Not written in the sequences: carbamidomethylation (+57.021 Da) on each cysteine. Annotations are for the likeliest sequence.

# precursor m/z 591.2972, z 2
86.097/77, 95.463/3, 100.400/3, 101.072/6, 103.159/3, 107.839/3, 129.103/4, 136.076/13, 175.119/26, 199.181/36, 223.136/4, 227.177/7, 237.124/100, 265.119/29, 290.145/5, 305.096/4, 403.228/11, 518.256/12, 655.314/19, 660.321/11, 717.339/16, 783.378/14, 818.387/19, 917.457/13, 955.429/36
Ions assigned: 175.119 y1+; 290.145 y2+; 403.228 y3+; 518.256 y4+; 655.314 y5+; 783.378 y6+; 955.429 y8+; 227.177 b2+; 199.181 a2+; 86.097 imm(L/I); 101.072 imm(Q)
Ranking:
* ILGDQHDIDR [confident]
Mods: none
Elemental formula: C49H80N16O18
Share of listed intensity explained: 52%
Backbone bonds with an ion: 7 of 9
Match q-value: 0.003
Protein match: Ribosomal protein (SMACR_06705, A0A8S8ZX73)
Position in protein: 67-76
Organism: Sordaria macrospora
Specificity: one end was not made by the enzyme

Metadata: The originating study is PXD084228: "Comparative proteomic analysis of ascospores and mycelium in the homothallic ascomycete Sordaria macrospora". This sample is of Sordaria macrospora origin. Experimental condition: genotype: wild type; medium: SWG medium. The protease here was trypsin. For these measurements the instrument was Q Exactive HF and fragmentation was done by HCD.